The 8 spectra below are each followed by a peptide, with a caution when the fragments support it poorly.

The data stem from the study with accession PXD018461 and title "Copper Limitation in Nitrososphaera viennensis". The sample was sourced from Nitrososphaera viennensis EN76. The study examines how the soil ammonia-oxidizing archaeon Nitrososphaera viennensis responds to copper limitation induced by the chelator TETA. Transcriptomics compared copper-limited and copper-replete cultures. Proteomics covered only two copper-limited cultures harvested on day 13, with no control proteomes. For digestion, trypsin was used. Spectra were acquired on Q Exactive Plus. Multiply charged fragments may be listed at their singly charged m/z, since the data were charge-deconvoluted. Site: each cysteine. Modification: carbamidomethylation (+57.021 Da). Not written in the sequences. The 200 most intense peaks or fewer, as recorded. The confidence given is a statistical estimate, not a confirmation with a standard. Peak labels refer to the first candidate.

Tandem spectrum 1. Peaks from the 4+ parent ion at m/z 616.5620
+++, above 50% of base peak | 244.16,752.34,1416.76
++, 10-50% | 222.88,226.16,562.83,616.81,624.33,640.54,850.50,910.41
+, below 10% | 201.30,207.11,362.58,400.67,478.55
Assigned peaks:
- 244.16: y2 +PK
- 562.83: y10++
- 1416.76: y12 +YE
- 752.34: b6
- 910.41: b8 +AS
- 226.16: y2-H2O
Candidate peptides:
#1 RVYSMDASHYEIRPALVACPK: very likely

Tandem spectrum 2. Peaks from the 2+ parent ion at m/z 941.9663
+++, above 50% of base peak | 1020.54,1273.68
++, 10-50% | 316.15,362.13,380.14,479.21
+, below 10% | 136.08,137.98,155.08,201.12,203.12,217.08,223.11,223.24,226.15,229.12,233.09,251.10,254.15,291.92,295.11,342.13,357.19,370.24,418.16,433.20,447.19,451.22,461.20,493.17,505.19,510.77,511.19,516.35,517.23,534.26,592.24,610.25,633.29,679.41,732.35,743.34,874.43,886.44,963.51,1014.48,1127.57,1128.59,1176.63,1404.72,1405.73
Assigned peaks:
- 516.35: y4
- 679.41: y5 +Y
- 1020.54: y8 +PED
- 510.77: y8++
- 1176.63: y10 +GV
- 1273.68: y11 +P
- 1404.72: y12 +M
- 251.10: b2 +YS
- 380.14: b3 +E
- 479.21: b4 +V
- 610.25: b5 +M
- 370.24: y3-H2O
- 233.09: b2-H2O
- 362.13: b3-H2O
- 461.20: b4-H2O
- 223.11: a2
- 451.22: a4
- 155.08: internal PG
- 201.12: internal EV-CO
- 217.08: internal SE
- 229.12: internal EV
- 254.15: internal PGV
- 316.15: internal SEV
- 342.13: internal PED
- 447.19: internal SEVM
- 505.19: internal PEDY
- 633.29: internal PEDYK
- 136.08: Y immonium
Candidate peptides:
#1 YSEVMPGVPEDYKQLK: near certain

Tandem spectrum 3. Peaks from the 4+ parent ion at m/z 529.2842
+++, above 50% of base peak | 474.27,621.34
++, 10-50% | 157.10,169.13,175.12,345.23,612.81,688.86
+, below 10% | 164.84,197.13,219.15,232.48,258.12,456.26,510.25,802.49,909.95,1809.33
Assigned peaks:
- 175.12: y1 +R
- 345.23: y3 +GI
- 474.27: y4 +E
- 621.34: y5 +F
- 197.13: b2 +VP
- 456.26: y4-H2O
- 688.86: b13-H2O++
- 169.13: a2
Candidate peptides:
#1 VPVFTHALHYGTAVFEGIR: very likely

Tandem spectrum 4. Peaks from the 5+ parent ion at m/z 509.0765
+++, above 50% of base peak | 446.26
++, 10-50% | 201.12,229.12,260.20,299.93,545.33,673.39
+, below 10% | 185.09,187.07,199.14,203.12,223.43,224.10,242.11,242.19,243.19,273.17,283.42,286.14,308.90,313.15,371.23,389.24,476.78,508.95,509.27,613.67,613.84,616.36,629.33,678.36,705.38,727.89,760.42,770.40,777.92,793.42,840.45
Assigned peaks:
- 260.20: y2 +IK
- 389.24: y3 +E
- 446.26: y4 +G
- 545.33: y5 +V
- 273.17: y5++
- 616.36: y6 +A
- 673.39: y7 +G
- 760.42: y8 +S
- 229.12: b2 +VE
- 678.36: b12++
- 727.89: b13++ +V
- 242.19: y2-H2O
- 371.23: y3-H2O
- 840.45: y9-NH3
- 201.12: a2
- 185.09: internal PS
- 187.07: internal GE
- 199.14: internal VV
- 224.10: internal PSG-H2O
- 242.11: internal PSG
- 286.14: internal VGE
- 313.15: internal PSGA
Candidate peptides:
#1 VETGKMRPNDKVVVMPSGAVGEIK: very likely

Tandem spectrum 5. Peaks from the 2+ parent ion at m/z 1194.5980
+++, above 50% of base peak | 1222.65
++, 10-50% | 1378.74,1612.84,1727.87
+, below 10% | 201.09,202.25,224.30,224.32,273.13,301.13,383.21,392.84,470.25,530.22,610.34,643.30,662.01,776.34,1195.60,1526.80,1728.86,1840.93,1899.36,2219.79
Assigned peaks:
- 383.21: y3 +AHR
- 470.25: y4 +S
- 1222.65: y11
- 1378.74: y13 +GV
- 1612.84: y15 +SF
- 1727.87: y16 +D
- 1840.93: y17 +L
- 201.09: b2 +EA
- 776.34: b7
- 530.22: b5-H2O
- 643.30: b6-H2O
Candidate peptides:
#1 EAAEFLDSFGVPNEVTIVSAHR: very likely

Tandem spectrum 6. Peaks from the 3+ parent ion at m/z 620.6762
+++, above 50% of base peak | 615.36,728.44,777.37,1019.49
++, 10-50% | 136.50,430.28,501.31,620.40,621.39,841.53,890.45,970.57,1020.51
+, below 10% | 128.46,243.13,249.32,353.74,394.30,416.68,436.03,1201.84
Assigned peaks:
- 430.28: y4
- 501.31: y5 +A
- 615.36: y6 +N
- 728.44: y7 +I
- 841.53: y8 +I
- 970.57: y9 +E
- 777.37: b6
- 890.45: b7 +L
- 1019.49: b8 +E
- 243.13: internal LE
Candidate peptides:
#1 CREFLALEIINAALAR: very likely

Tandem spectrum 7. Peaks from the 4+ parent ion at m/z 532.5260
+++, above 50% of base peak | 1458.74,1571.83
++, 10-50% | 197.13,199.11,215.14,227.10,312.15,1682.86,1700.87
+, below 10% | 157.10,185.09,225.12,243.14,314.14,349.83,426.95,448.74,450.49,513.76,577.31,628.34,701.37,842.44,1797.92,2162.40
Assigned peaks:
- 448.74: y7++
- 577.31: y9++ +KE
- 701.37: y11++ +FT
- 1458.74: y12 +G
- 1571.83: y13 +L
- 1700.87: y14 +E
- 1797.92: y15 +P
- 243.14: b2 +EL
- 1682.86: y14-H2O
- 225.12: b2-H2O
- 312.15: b3-H2O
- 215.14: a2
- 157.10: internal SP-CO
- 185.09: internal SP
- 199.11: internal PE-CO
- 227.10: internal PE
- 314.14: internal SPE
Candidate peptides:
#1 ELSPELGFTKEDRELHAR: very likely

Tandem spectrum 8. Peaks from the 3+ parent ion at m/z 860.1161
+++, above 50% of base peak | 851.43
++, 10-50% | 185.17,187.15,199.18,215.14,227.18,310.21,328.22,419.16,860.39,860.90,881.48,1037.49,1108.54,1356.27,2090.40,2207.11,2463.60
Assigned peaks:
- 851.43: y7
- 1037.49: y9 +AD
- 1108.54: y10 +A
- 227.18: b2 +LI
- 328.22: b3 +T
- 310.21: b3-H2O
- 199.18: a2
- 215.14: internal IT
Candidate peptides:
#1 LITIMNPTNLIM(ox)VAADPHEIAER: long shot
#2 LITIM(ox)NPTNLIMVAADPHEIAER: long shot
These differ only in where the modification sits.